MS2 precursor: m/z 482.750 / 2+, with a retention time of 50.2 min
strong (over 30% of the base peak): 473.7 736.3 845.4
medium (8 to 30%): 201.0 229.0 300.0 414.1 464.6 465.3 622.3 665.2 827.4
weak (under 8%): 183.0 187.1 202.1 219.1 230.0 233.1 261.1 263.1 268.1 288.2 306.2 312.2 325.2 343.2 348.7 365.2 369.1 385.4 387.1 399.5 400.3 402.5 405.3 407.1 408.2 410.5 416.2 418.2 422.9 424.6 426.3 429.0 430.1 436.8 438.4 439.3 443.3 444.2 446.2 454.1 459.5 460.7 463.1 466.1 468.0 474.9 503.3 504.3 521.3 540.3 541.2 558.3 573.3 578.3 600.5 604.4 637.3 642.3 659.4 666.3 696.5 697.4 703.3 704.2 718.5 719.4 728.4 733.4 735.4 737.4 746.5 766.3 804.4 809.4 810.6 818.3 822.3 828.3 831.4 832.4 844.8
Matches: {"AASLTNTSVT": "secure, 99%"}
Mods: none
Molecular formula: C39H69N11O17
Theoretical neutral mass: 963.4873 Da
Bonds covered: 8 of 9
Neutral mass: 963.485 Da
Stretches of unproven order: none
Annotated peaks:
  407.1 y4
  521.3 y5
  622.3 y6
  735.4 y7
  822.3 y8
  444.2 b5
  558.3 b6
  659.4 b7
  746.5 b8
  845.4 b9
  604.4 y6-H2O
  325.2 b4-H2O
  426.3 b5-H2O
  540.3 b6-H2O
  728.4 b8-H2O
  827.4 b9-H2O
  473.7 precursor-H2O 2+
  408.2 y4 13C
  541.2 b6-H2O 13C

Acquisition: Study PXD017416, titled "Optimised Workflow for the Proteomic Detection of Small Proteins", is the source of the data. Experimental condition: organism: Bacillus subtilis; strain: 168 trp+; material: cells; extract: Arg-C digest; method: LTQ Orbitrap Elite, CID. Ions fragmented via CID. MS2 resolution: low (0.5 m/z tolerance).